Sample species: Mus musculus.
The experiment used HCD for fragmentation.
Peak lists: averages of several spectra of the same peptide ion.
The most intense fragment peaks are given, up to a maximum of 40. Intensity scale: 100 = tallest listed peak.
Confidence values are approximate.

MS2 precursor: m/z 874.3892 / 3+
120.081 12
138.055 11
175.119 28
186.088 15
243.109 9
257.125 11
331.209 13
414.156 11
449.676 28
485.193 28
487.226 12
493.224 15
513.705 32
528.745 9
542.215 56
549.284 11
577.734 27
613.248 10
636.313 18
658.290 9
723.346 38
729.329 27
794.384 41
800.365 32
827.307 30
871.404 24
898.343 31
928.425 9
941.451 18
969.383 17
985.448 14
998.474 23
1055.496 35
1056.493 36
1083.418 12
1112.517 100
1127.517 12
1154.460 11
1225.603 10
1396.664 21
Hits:
1) (+144.10)-SEGS(+79.97)GGGAAAGGAAGGGLGGGFASSSMGVR	55%
2) (+144.10)-S(+79.97)EGSGGGAAAGGAAGGGLGGGFASSSMGVR	40%
The fragments leave the site open.
Protein's organism: Mus musculus
Annotated peaks (best match): imm(F) (120.081), y_1 (175.119), int. GGA (186.088), int. GGGA (243.109), int. GGAA (257.125), y_3 (331.209), b_4-H3PO4 (487.226), y_5 (549.284), y_6 (636.313), b_7-H3PO4 (658.290), y_7 (723.346), b_8-H3PO4 (729.329), y_8 (794.384), b_9-H3PO4 (800.365), b_8 (827.307), b_10-H3PO4 (871.404), b_9 (898.343), b_11-H3PO4 (928.425), y_9 (941.451), b_10 (969.383), b_12-H3PO4 (985.448), y_10 (998.474), y_11 (1055.496), b_13-H3PO4 (1056.493), b_12 (1083.418), y_12 (1112.517), b_14-H3PO4 (1127.517), b_13 (1154.460), y_13 (1225.603), y_16 (1396.664)